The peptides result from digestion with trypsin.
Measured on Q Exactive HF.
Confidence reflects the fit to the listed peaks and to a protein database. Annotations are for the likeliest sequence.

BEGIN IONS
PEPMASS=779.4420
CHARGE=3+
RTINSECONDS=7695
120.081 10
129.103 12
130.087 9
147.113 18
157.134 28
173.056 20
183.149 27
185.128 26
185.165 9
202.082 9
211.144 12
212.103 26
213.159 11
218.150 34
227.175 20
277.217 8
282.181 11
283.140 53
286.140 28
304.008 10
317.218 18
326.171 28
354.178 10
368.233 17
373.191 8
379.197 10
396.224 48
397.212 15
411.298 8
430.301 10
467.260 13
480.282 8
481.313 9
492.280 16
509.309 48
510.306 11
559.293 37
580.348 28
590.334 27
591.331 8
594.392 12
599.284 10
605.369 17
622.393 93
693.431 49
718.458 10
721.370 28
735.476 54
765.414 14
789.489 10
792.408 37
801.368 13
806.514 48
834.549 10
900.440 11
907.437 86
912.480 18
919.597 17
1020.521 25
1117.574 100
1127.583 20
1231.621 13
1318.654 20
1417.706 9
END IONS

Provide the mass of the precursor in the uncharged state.
2335.304 Da, the result of (m/z minus 1.00728) times 3.

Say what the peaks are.
129.103 y_1-H2O, 130.087 y_1-NH3, 147.113 y_1, 157.134 a_2, 183.149 int. PL-CO, 185.128 b_2, 185.165 int. IV-CO, 202.082 int. SN, 211.144 int. PL, 212.103 int. PN, 213.159 int. IV, 218.150 y_2, 227.175 int. LL, 282.181 b_3, 283.140 int. APN, 317.218 y_3, 326.171 int. PLD, 354.178 int. APNA, 373.191 int. C[Carbamidomethyl]LV, 379.197 b_4-NH3, 396.224 b_4, 411.298 int. ALLL, 430.301 y_4, 467.260 b_5, 509.309 int. PNALL, 559.293 y_10++, 580.348 b_6, 590.334 y_5, 622.393 int. PNALLL, 693.431 b_7, 721.370 y_6, 789.489 b_8-NH3, 792.408 y_7, 806.514 b_8, 907.437 y_8, 919.597 b_9, 1020.521 y_9, 1117.574 y_10, 1231.621 y_11, 1318.654 y_12, 1417.706 y_13

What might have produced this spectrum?
IAPNALLLIVSNPLDAMC[Carbamidomethyl]LVAK
Match confidence: near certain, 99%

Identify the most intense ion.
At m/z 1117.574 the ion is y_10, which denotes the last 10 residues (PLDAMCLVAK), charge 1+.

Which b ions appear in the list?
b2, b3, b4, b5, b6, b7, b8 and b9.

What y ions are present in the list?
y1, y2, y3, y4, y5, y6, y7, y8, y9, y10, y11, y12 and y13.

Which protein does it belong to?
Malate dehydrogenase (mdh, A0AAI8MPJ8), residues 111 to 132.